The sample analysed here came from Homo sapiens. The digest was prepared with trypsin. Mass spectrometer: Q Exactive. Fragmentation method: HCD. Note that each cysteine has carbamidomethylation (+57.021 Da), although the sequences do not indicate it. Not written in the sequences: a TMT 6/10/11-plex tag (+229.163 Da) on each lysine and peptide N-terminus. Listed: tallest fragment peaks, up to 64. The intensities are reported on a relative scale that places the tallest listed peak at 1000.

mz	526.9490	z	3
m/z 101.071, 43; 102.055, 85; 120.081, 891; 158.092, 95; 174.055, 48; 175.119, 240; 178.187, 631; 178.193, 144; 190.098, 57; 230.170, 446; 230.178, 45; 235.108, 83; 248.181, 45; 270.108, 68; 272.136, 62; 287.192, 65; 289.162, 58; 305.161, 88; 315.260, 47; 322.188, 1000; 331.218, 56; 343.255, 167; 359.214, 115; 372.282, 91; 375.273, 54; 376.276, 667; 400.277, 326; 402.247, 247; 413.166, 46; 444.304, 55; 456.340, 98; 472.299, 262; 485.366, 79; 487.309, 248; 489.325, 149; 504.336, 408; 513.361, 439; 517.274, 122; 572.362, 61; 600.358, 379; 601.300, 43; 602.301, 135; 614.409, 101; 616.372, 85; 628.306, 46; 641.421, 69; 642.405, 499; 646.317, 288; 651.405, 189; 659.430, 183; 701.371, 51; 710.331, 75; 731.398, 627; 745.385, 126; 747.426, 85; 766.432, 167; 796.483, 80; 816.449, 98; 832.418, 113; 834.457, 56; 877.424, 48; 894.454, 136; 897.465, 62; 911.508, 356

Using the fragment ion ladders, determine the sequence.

Precursor (3+) at m/z 526.9490: neutral mass 1577.825 Da.

y series, C-terminal end first, starting from the mass of water plus a proton (19.018):
y1 175.119: +156.101 = R
y2 289.162: +114.043 = N
y3 402.247: +113.085 = L/I
y4 517.274: +115.027 = D
y5 646.317: +129.043 = E
y6 745.385: +99.068 = V
y7 832.418: +87.033 = S
Last y -> MH+ (whole peptide): 746.41 = a stretch of undetermined residues

Series: b; read from: N-terminus; start: a proton (1.007):
b1 359.214: +358.207 = E with the terminal +229.16
b2 472.299: +113.085 = L/I
b3 600.358: +128.059 = Q
b4 747.426: +147.068 = F
b5 834.457: +87.031 = S

Matched peptide: ELQFSVEDINR. Calculated mass: 1577.825 Da. The steps do not tell L from I, so the letters chosen there are not shown by the ladders.

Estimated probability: 99%
Interpreted peaks:
| m/z | ion |
|---|---|
| 101.071 | immonium Q |
| 102.055 | immonium E |
| 120.081 | immonium F |
| 158.092 | y1-NH3 |
| 175.119 | y1 |
| 230.170 | whole tag |
| 272.136 | y2-NH3 |
| 289.162 | y2 |
| 331.218 | a1 |
| 359.214 | b1 |
| 402.247 | y3 |
| 444.304 | a2 |
| 472.299 | b2 |
| 517.274 | y4 |
| 572.362 | a3 |
| 600.358 | b3 |
| 602.301 | y10-NH3(2+) |
| 628.306 | y5-H2O |
| 646.317 | y5 |
| 745.385 | y6 |
| 747.426 | b4 |
| 816.449 | b5-H2O |
| 832.418 | y7 |
| 834.457 | b5 |